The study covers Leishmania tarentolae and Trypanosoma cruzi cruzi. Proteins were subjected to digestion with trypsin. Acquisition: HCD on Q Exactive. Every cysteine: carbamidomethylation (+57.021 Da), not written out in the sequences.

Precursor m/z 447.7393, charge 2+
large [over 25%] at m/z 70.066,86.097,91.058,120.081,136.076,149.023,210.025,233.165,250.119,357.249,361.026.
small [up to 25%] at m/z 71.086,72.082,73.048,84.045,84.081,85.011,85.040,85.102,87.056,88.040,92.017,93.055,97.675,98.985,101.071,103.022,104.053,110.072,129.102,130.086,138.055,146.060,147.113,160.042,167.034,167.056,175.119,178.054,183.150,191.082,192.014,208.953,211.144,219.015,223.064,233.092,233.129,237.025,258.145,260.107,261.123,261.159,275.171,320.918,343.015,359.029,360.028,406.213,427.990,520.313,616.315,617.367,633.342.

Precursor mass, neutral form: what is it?
Applying (m/z − 1.00728) × 2 yields 893.464 Da.

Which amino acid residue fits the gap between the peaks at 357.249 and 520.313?
That is a gap of 163.064, so it matches tyrosine (Y) (residue mass 163.063).

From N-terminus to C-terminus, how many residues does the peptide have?
7 residues in total.

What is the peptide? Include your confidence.
NYPYPLK (good)

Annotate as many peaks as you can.
immonium P: 70.066
immonium K-17: 84.081
immonium L/I: 86.097
a1: 87.056
y1-18: 129.102
y1-17: 130.086
immonium Y: 136.076
y1: 147.113
a2: 250.119
b2-18: 260.107
y3: 357.249
y4: 520.313
y5: 617.367

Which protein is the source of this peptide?
DNA photolyase, putative (LtaPh_0903600, A0A640K9A1, Leishmania tarentolae), residues 963 to 969.

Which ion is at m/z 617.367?
The m/z 617.367 peak is y5, meaning the last 5 residues (PYPLK), charge 1+.

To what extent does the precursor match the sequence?
The mass error is -0.7 ppm, as the calculated m/z is 447.7396.